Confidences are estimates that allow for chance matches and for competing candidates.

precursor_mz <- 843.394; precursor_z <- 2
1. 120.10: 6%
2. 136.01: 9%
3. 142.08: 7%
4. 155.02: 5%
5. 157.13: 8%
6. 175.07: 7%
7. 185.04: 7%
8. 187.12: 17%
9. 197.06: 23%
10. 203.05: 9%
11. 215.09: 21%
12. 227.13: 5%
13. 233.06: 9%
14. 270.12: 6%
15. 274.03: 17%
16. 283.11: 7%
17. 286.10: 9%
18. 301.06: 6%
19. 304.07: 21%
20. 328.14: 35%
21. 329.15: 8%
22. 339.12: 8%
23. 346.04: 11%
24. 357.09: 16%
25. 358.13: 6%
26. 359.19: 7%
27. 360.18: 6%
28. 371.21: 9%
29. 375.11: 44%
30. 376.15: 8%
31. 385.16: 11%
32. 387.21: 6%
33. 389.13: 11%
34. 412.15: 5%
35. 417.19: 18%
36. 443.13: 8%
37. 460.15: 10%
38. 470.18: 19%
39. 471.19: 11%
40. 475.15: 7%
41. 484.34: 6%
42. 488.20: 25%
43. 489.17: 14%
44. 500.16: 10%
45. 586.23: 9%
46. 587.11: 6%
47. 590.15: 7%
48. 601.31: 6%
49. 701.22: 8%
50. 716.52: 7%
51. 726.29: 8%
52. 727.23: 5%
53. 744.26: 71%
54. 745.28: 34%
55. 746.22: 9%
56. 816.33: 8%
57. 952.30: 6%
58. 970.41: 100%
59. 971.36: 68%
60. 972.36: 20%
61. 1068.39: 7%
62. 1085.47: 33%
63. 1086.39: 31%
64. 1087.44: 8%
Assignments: y1 = 155.02 | y2 = 270.12 | y3 = 385.16 | y4 = 500.16 | y6 = 744.26 | y8 = 970.41 | y9 = 1085.47 | b2 = 215.09 | b3 = 346.04 | b4 = 417.19 | b5 = 488.20 | b6 = 601.31 | y6-H2O = 726.29 | y8-H2O = 952.30 | y9-NH3 = 1068.39 | b2-H2O = 197.06 | b3-H2O = 328.14 | b5-H2O = 470.18 | a2 = 187.12 | a4 = 389.13 | a5 = 460.15 | F immonium = 120.10 | y6 isotope = 745.28 | y8 isotope = 971.36
Best hit: ITMAAIDPEPFDDDK[Label:13C(6)15N(2)] [almost certain]
Chemical formula: C67[13C]6H112N14[15N]2O27S
Monoisotopic mass: 1684.7746 Da
Bonds covered: 11 of 14
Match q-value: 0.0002
Protein: FK506-binding protein 4 (FPR4, Q06205)

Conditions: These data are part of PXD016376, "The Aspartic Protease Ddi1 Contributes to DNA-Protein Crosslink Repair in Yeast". The sample was sourced from Saccharomyces cerevisiae. Sample details: material: chromatin fraction. Cleavage enzyme: trypsin. The instrument was Orbitrap Fusion, and the fragmentation method was HCD. MS2 resolution: low (0.5 m/z tolerance).